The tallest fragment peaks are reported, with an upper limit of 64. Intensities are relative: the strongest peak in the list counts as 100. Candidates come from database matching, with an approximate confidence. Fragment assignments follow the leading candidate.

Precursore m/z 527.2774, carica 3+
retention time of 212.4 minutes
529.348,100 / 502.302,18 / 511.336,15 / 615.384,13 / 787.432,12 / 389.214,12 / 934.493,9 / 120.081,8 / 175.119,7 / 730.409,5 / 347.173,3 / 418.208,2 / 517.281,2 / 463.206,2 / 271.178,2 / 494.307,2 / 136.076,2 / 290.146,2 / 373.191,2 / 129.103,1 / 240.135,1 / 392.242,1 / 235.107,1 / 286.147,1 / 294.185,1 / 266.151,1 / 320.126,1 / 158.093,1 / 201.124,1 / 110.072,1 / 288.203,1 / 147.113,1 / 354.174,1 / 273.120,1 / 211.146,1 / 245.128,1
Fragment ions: 175.119 (y1 +R), 290.146 (y2 +D), 389.214 (y3 +V), 502.302 (y4 +L), 615.384 (y5 +L), 730.409 (y6 +D), 787.432 (y7 +G), 934.493 (y8 +F), 347.173 (b3 +FAQ), 418.208 (b4 +A), 517.281 (b5 +V), 158.093 (y1-NH3), 273.120 (y2-NH3), 320.126 (internal FGD), 120.081 (F immonium)
Match: FAQAVEFGDLLVDR - very high
PTMs: none; Molecular formula: C72H110N18O22; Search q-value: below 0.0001; Order not shown by the fragments: F1-Q3

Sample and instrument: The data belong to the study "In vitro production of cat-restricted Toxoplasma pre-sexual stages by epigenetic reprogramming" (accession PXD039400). The study covers Homo sapiens and Toxoplasma gondii RH. Recorded for this sample: strain: RH AP2XII-1 mAID / AP2XI-2 mAID; material: infected human foreskin fibroblast cells; genotype: AP2XII-1 and AP2XI-2 conditional double knockdown (auxin-inducible degron); treatment: indole-3-acetic acid (AP2 depletion); time: 48 h; medium: DMEM with 10% fetal bovine serum. enzyme=trypsin. Mass spectrometer used: Q Exactive HF.